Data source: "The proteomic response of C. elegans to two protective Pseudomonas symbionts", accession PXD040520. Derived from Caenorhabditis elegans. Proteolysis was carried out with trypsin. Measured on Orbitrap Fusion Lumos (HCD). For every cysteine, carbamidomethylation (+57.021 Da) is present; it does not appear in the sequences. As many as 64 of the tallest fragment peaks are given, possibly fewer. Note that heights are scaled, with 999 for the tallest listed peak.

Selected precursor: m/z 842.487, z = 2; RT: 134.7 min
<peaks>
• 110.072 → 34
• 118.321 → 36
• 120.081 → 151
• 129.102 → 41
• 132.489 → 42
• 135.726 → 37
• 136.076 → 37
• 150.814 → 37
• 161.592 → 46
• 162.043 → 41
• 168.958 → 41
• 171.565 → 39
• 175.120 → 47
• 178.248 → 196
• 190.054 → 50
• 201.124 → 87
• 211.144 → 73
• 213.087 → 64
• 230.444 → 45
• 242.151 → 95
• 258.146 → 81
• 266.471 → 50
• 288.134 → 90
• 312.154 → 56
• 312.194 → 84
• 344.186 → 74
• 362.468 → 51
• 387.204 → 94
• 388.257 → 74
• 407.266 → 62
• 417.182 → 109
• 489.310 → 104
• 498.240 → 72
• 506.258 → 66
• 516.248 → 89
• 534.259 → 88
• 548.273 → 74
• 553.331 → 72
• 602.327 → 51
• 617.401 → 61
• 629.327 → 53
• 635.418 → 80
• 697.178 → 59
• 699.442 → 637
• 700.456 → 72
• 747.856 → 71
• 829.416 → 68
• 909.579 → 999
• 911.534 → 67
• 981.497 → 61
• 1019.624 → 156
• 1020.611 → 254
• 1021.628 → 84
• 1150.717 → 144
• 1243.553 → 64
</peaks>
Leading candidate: VGFTELQPLPLTIQK
Confidence in the match: 90%
Not ruled out: none found
Modified residues: none | Molecular formula: C79H130N18O22 | Explained intensity: 60% | Backbone bonds with an ion: 5 of 14 | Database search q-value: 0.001 | Source protein: Small ribosomal subunit protein uS10m (mrps-10, Q9XWV5) | Location: 141-155 | Observed mass: 1682.959 Da
Assigned peaks: [(388.26, "y3"), (489.31, "y4"), (699.44, "y6"), (909.58, "y8"), (1150.72, "y10"), (534.26, "b5"), (258.15, "y2-NH3"), (1019.62, "y9-H2O"), (1020.61, "y9-NH3"), (387.20, "b4-H2O"), (516.25, "b5-H2O"), (629.33, "b6-H2O"), (129.10, "a2"), (211.14, "int. PL"), (242.15, "int. LQ"), (312.19, "int. PLT"), (344.19, "int. TEL"), (635.42, "int. PLPLTI"), (120.08, "imm(F)")]